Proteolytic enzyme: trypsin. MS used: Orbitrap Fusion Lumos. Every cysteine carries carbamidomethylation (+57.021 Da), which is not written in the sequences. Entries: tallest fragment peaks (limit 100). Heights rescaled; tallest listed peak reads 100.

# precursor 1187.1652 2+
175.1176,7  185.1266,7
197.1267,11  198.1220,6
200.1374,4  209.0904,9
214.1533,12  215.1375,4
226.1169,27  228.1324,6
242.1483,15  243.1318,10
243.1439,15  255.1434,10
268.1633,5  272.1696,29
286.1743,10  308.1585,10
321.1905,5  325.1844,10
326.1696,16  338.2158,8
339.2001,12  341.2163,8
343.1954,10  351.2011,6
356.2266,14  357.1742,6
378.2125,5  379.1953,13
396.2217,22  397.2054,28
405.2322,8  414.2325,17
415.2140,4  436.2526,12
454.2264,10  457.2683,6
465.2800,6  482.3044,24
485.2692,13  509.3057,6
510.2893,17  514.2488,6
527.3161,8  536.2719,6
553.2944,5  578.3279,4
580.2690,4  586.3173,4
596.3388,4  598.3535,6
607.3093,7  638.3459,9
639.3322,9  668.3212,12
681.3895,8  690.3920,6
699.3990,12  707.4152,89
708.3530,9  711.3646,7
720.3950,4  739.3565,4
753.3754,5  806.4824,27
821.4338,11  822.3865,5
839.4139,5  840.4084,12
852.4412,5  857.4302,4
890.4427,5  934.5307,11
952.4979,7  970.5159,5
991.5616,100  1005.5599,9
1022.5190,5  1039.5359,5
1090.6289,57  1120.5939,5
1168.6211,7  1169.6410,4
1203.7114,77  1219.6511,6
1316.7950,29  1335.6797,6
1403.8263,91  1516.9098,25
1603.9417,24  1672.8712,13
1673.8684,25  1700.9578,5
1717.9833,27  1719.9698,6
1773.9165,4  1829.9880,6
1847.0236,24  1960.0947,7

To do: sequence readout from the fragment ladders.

Converting the precursor at m/z 1187.1652 (2+) to neutral mass gives 2372.316 Da.

y ladder, read from the C-terminal end, beginning with water plus a proton (19.018):
y1 175.1176: +156.0998 = R
y2 272.1696: +97.0520 = P
y4 482.3044: +210.1348 = tentatively L/I + P, order unknown
y6 707.4152: +225.1108 = tentatively P + Q, order unknown
y7 806.4824: +99.0672 = V
y9 991.5616: +185.0792 = tentatively A + N, or G + Q, order unknown
y10 1090.6289: +99.0673 = V
y11 1203.7114: +113.0825 = L/I
y12 1316.7950: +113.0836 = L/I
y13 1403.8263: +87.0313 = S
y14 1516.9098: +113.0835 = L/I
y15 1603.9417: +87.0319 = S
y16 1717.9833: +114.0416 = N
y17 1847.0236: +129.0403 = E
y18 1960.0947: +113.0711 = L/I
MH+ - last y ion: 413.23 = a stretch of undetermined residues

Beginning at a proton (1.007), read the b ions from the N-terminus:
b2 242.1483: +241.1410 = tentatively L/I + Q, order unknown
b3 343.1954: +101.0471 = T
b4 414.2325: +71.0371 = A
b5 527.3161: +113.0836 = L/I
b 857.4302: +330.1141 = a stretch of undetermined residues
b 970.5159: +113.0857 = L/I

The steps fix [241.1410 Da]TALENSLSLLV[185.0792 Da]V[225.1108 Da][210.1348 Da]PR, where a mass stands for residues that they leave open. Leu and Ile weigh the same, so both are written L.

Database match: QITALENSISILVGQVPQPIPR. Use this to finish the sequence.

241.1410: QI, 241.143 by calculation
185.0792: GQ, 185.080 by calculation
225.1108: PQ, 225.111 by calculation
210.1348: PI, 210.137 by calculation
The peptide's calculated mass is 2372.343 Da.

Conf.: 90%
Interpreted peaks: y9 = 991.5616 | y13 = 1403.8263 | y6 = 707.4152 | y11 = 1203.7114 | y10 = 1090.6289 | y2 = 272.1696 | y12 = 1316.7950 | b4-NH3 = 397.2054 | y16 = 1717.9833 | PQ internal = 226.1169 | y7 = 806.4824 | y14 = 1516.9098 | y4 = 482.3044 | y17 = 1847.0236 | y15 = 1603.9417 | b4-H2O = 396.2217 | b4 = 414.2325 | b5-NH3 = 510.2893 | b3-NH3 = 326.1696 | b2 = 242.1483 | b8-NH3 = 840.4084 | QPI internal = 339.2001 | a2 = 214.1533 | PQPI internal = 436.2526 | VP internal = 197.1267 | b3-H2O = 325.1844 | ITA internal = 286.1743 | y2-NH3 = 255.1434 | b3 = 343.1954 | LE internal = 243.1318 | b6-NH3 = 639.3322 | b6-H2O = 638.3459 | b5 = 527.3161 | y1 = 175.1176 | y18 = 1960.0947 | AL internal = 185.1266 | b9-H2O = 952.4979 | y6-NH3 = 690.3920 | b5-H2O = 509.3057 | y4-NH3 = 465.2800 | LEN internal = 357.1742 | y17-NH3 = 1829.9880 | PQ-CO internal = 198.1220 | QV internal = 228.1324 | b8-H2O = 839.4139 | b10-H2O = 1039.5359 | b9 = 970.5159 | y16-NH3 = 1700.9578 | b7-NH3 = 753.3754 | ITA-H2O internal = 268.1633 | TALE internal = 415.2140 | IT internal = 215.1375 | QV-CO internal = 200.1374 | b8 = 857.4302